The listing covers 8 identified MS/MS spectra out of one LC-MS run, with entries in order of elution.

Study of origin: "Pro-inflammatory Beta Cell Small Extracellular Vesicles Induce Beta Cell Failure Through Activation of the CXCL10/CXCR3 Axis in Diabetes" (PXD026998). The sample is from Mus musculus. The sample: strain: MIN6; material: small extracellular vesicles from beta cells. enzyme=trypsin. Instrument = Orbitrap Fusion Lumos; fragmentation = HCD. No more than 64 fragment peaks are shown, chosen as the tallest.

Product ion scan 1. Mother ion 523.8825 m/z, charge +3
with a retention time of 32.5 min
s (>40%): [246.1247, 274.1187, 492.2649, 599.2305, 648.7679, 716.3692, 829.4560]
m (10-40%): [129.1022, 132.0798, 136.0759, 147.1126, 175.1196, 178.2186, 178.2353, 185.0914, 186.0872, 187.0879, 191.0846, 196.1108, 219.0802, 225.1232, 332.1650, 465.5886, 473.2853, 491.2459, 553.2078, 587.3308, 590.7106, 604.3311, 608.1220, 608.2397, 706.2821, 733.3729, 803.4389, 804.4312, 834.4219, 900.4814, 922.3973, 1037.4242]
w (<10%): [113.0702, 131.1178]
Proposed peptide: SWVC(cam)DGEADC(cam)KDK, good, 90%
Calculated mass: 1568.6235 Da; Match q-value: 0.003; Source protein: Low-density lipoprotein receptor (Ldlr, P35951)
Matched peaks: [(147.1126, "y1"), (922.3973, "y8"), (1037.4242, "y9"), (599.2305, "y10++"), (648.7679, "y11++"), (274.1187, "b2"), (129.1022, "y1-H2O"), (590.7106, "y10-NH3++"), (246.1247, "a2")]
Looks chimeric with: M(ox)ALENGGLAR (2+), giving y1 175.1196, b2 219.0802, b3 332.1650, y5 473.2853, y6 587.3308, y7 716.3692, y8 829.4560

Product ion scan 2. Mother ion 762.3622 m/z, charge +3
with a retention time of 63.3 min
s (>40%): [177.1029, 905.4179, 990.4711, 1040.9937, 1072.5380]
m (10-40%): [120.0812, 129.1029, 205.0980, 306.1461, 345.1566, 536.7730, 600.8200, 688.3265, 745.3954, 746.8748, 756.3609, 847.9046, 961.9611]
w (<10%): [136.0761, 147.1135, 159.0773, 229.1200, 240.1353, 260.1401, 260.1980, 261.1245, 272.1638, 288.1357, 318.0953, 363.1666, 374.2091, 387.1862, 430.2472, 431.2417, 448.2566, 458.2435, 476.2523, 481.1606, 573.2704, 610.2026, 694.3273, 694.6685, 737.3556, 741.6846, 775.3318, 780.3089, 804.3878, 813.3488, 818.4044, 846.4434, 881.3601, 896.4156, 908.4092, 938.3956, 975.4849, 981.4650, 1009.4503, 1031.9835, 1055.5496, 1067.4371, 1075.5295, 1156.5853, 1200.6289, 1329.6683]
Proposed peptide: GFTGIDSDYEKPETPEC(cam)VLK, firm, 99%
Calculated mass: 2284.0569 Da; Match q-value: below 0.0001
Matched peaks: [(147.1135, "y1"), (260.1980, "y2"), (745.3954, "y6"), (846.4434, "y7"), (975.4849, "y8"), (1072.5380, "y9"), (536.7730, "y9++"), (1200.6289, "y10"), (600.8200, "y10++"), (1329.6683, "y11"), (746.8748, "y12++"), (804.3878, "y13++"), (847.9046, "y14++"), (905.4179, "y15++"), (961.9611, "y16++"), (990.4711, "y17++"), (1040.9937, "y18++"), (205.0980, "b2"), (306.1461, "b3"), (363.1666, "b4"), (476.2523, "b5"), (129.1029, "y1-H2O"), (896.4156, "y15-H2O++"), (981.4650, "y17-H2O++"), (1031.9835, "y18-H2O++"), (288.1357, "b3-H2O"), (345.1566, "b4-H2O"), (458.2435, "b5-H2O"), (573.2704, "b6-H2O"), (775.3318, "b8-H2O"), (938.3956, "b9-H2O"), (1067.4371, "b10-H2O"), (177.1029, "a2"), (448.2566, "a5"), (756.3609, "p-H2O+++"), (159.0773, "internal TG"), (229.1200, "internal ID"), (272.1638, "internal TGI"), (318.0953, "internal DSD"), (387.1862, "internal TGID"), (481.1606, "internal DSDY"), (120.0812, "Imm-F"), (136.0761, "Imm-Y")]

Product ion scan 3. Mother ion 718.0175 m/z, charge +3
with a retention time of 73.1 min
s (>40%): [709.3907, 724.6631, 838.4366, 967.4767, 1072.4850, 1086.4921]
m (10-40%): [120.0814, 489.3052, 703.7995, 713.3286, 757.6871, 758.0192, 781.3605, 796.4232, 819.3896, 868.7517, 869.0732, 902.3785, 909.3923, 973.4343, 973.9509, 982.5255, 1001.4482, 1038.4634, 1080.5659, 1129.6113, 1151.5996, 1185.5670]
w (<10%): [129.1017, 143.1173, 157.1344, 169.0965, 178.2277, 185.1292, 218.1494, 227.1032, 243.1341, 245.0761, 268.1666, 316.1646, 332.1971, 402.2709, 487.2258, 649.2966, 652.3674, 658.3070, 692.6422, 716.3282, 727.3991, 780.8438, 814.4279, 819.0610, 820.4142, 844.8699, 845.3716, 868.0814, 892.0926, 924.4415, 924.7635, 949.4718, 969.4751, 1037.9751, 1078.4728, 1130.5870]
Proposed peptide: GKDDLEDEVALEEGYSALAK, firm, 99%
Calculated mass: 2151.0219 Da; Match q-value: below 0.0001; Source protein: Proenkephalin-B (Pdyn, O35852)
Matched peaks: [(218.1494, "y2"), (402.2709, "y4"), (489.3052, "y5"), (652.3674, "y6"), (709.3907, "y7"), (838.4366, "y8"), (967.4767, "y9"), (1080.5659, "y10"), (1151.5996, "y11"), (658.3070, "b6"), (902.3785, "b8"), (1001.4482, "b9"), (1072.4850, "b10"), (1185.5670, "b11"), (129.1017, "y1-H2O"), (949.4718, "y9-H2O"), (169.0965, "b2-NH3"), (649.2966, "b12-NH3++"), (713.3286, "b13-H2O++")]

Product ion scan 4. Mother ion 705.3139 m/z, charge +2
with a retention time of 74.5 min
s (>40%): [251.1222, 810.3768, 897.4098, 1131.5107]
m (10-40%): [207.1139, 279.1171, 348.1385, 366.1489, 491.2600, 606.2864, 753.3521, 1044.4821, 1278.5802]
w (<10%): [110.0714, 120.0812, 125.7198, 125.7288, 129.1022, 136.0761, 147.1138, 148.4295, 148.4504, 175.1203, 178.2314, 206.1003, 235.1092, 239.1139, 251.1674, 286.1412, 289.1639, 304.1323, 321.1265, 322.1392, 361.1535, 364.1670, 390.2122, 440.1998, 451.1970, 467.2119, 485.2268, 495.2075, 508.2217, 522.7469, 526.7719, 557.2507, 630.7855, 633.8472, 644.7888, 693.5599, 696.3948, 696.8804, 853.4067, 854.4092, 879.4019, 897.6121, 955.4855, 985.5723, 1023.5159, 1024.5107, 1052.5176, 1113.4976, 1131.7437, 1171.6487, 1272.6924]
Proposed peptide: MFSFSGFDTTNR, firm, 99%
Calculated mass: 1408.6082 Da; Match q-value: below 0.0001; Source protein: DnaJ homolog subfamily B member 9 (Dnajb9, Q9QYI6)
Matched peaks: [(175.1203, "y1"), (289.1639, "y2"), (390.2122, "y3"), (491.2600, "y4"), (606.2864, "y5"), (753.3521, "y6"), (810.3768, "y7"), (897.4098, "y8"), (1044.4821, "y9"), (522.7469, "y9++"), (1131.5107, "y10"), (1278.5802, "y11"), (279.1171, "b2"), (366.1489, "b3"), (879.4019, "y8-H2O"), (440.1998, "y8-H2O++"), (1113.4976, "y10-H2O"), (557.2507, "y10-H2O++"), (630.7855, "y11-H2O++"), (348.1385, "b3-H2O"), (495.2075, "b4-H2O"), (251.1222, "a2"), (207.1139, "internal FS-CO"), (235.1092, "internal FS"), (304.1323, "internal SFS-H2O"), (322.1392, "internal SFS"), (120.0812, "Imm-F")]

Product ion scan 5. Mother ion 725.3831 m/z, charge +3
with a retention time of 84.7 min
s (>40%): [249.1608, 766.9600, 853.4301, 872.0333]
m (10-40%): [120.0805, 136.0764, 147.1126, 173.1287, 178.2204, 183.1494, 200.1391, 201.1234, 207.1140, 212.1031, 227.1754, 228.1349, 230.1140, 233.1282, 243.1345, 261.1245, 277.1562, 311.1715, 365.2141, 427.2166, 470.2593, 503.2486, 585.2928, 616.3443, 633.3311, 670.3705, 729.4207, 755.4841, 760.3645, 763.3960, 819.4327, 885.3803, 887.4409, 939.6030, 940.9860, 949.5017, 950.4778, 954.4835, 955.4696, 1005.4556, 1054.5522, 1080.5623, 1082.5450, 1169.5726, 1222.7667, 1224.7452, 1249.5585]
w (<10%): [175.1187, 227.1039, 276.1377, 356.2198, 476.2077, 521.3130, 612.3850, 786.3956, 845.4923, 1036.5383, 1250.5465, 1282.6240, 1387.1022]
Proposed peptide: YLPYLELLSQTPTANAHSR, good, 90%
Calculated mass: 2173.1168 Da; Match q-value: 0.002; Source protein: Receptor-type tyrosine-protein phosphatase N2 (Ptprn2, P80560)
Matched peaks: [(175.1187, "y1"), (853.4301, "y8"), (427.2166, "y8++"), (954.4835, "y9"), (1082.5450, "y10"), (1169.5726, "y11"), (585.2928, "y11++"), (819.4327, "y15++"), (949.5017, "y17++"), (277.1562, "b2"), (633.3311, "y12-NH3++"), (940.9860, "y17-NH3++"), (249.1608, "a2"), (356.2198, "internal LEL"), (729.4207, "internal PYLELL"), (136.0764, "Imm-Y")]

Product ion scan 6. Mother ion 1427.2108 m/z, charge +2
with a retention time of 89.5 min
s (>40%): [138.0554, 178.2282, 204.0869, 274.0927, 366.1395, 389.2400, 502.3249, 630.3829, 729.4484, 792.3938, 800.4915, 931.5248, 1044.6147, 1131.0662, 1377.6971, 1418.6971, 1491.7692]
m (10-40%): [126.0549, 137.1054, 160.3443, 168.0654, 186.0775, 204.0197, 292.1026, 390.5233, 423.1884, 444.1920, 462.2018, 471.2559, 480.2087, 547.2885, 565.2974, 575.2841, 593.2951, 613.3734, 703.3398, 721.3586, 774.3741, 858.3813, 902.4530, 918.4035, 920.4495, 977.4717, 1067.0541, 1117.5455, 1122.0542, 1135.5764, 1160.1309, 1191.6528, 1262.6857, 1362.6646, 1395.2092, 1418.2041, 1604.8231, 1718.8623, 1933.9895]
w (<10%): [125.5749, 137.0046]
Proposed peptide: SYATGIQAQGGTNINDAM(ox)LMAVQLLEK, firm, 99%
Calculated mass: 2852.4048 Da; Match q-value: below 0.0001; Source protein: Inter-alpha-trypsin inhibitor heavy chain H4 (ITIH4, Q3T052)
Matched peaks: [(389.2400, "y3"), (502.3249, "y4"), (630.3829, "y5"), (729.4484, "y6"), (800.4915, "y7"), (931.5248, "y8"), (1044.6147, "y9"), (1191.6528, "y10"), (1262.6857, "y11"), (1377.6971, "y12"), (1491.7692, "y13"), (1604.8231, "y14"), (1718.8623, "y15"), (1933.9895, "y18"), (1067.0541, "y20++"), (1131.0662, "y21++"), (423.1884, "b4"), (480.2087, "b5"), (593.2951, "b6"), (721.3586, "b7"), (792.3938, "b8"), (920.4495, "b9"), (977.4717, "b10"), (1362.6646, "b14"), (1122.0542, "y21-H2O++"), (462.2018, "b5-H2O"), (575.2841, "b6-H2O"), (703.3398, "b7-H2O"), (774.3741, "b8-H2O"), (902.4530, "b9-H2O"), (1117.5455, "b12-H2O"), (565.2974, "a6"), (1395.2092, "p-CH4SO++"), (1418.2041, "p-H2O++"), (1418.6971, "p-NH3++")]

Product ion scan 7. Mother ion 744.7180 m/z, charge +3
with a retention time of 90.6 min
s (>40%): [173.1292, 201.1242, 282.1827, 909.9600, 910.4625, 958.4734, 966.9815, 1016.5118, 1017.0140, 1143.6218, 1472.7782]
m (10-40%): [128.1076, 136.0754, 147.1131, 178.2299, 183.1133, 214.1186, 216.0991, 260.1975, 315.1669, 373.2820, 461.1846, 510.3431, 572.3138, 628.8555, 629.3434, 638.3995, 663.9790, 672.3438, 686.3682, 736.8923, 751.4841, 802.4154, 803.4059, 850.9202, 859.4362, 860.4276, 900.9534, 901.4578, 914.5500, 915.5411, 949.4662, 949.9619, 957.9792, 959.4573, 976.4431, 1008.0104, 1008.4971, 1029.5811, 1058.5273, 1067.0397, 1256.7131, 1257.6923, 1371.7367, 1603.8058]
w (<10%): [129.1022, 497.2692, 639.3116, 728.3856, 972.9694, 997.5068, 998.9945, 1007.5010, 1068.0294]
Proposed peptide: VTVNTNMTDLNDYLQHILK, firm, 99%
Calculated mass: 2231.1256 Da; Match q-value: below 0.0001; Source protein: Coatomer subunit beta (Copb1, Q9JIF7)
Matched peaks: [(147.1131, "y1"), (260.1975, "y2"), (373.2820, "y3"), (510.3431, "y4"), (638.3995, "y5"), (751.4841, "y6"), (914.5500, "y7"), (1029.5811, "y8"), (1143.6218, "y9"), (572.3138, "y9++"), (1256.7131, "y10"), (628.8555, "y10++"), (1371.7367, "y11"), (686.3682, "y11++"), (1472.7782, "y12"), (736.8923, "y12++"), (802.4154, "y13++"), (859.4362, "y14++"), (909.9600, "y15++"), (966.9815, "y16++"), (1016.5118, "y17++"), (1067.0397, "y18++"), (201.1242, "b2"), (976.4431, "b9"), (129.1022, "y1-H2O"), (728.3856, "y12-NH3++"), (850.9202, "y14-NH3++"), (900.9534, "y15-H2O++"), (957.9792, "y16-H2O++"), (958.4734, "y16-NH3++"), (1007.5010, "y17-H2O++"), (1008.0104, "y17-NH3++"), (1058.5273, "y18-NH3++"), (183.1133, "b2-H2O"), (282.1827, "b3-H2O"), (497.2692, "b5-H2O"), (173.1292, "a2"), (214.1186, "internal VN"), (216.0991, "internal NT"), (315.1669, "internal TVN"), (461.1846, "internal NTNM"), (136.0754, "Imm-Y"), (901.4578, "y15-H2O++ iso1"), (910.4625, "y15++ iso1"), (1017.0140, "y17++ iso1")]

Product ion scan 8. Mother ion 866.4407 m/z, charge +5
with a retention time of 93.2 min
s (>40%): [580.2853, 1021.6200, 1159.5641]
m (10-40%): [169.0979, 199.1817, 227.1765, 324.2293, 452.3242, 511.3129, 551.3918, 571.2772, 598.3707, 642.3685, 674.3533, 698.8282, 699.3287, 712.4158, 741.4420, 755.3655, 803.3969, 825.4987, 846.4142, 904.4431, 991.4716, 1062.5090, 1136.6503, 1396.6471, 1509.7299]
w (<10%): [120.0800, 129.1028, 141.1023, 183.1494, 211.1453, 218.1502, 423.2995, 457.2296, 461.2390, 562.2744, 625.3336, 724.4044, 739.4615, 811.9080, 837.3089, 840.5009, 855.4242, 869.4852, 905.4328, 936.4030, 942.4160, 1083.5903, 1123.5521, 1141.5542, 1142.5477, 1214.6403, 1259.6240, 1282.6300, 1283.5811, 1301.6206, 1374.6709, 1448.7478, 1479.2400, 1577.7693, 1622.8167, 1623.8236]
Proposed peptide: ILDDLSPHDQFDLISFSSEATTWKPLLVPASTENVNEAK, good, 90%
Calculated mass: 4327.1536 Da; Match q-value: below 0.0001; Source protein: Inter-alpha-trypsin inhibitor heavy chain H4 (ITIH4, Q3T052)
Matched peaks: [(218.1502, "y2"), (461.2390, "y4"), (674.3533, "y6"), (803.3969, "y7"), (904.4431, "y8"), (991.4716, "y9"), (1062.5090, "y10"), (1159.5641, "y11"), (580.2853, "y11++"), (227.1765, "b2"), (457.2296, "b4"), (1396.6471, "b12"), (698.8282, "b12++"), (1509.7299, "b13"), (755.3655, "b13++"), (1622.8167, "b14"), (811.9080, "b14++"), (855.4242, "b15++"), (1479.2400, "b26++"), (129.1028, "y1-H2O"), (1141.5542, "y11-H2O"), (1142.5477, "y11-NH3"), (571.2772, "y11-H2O++"), (846.4142, "b15-H2O++"), (1301.6206, "b23-NH3++"), (199.1817, "a2"), (141.1023, "internal PA-CO"), (169.0979, "internal PA"), (183.1494, "internal PL-CO"), (211.1453, "internal PL"), (324.2293, "internal PLL"), (423.2995, "internal PLLV"), (452.3242, "internal KPLL"), (120.0800, "Imm-F"), (699.3287, "b12++ iso1"), (1623.8236, "b14 iso1")]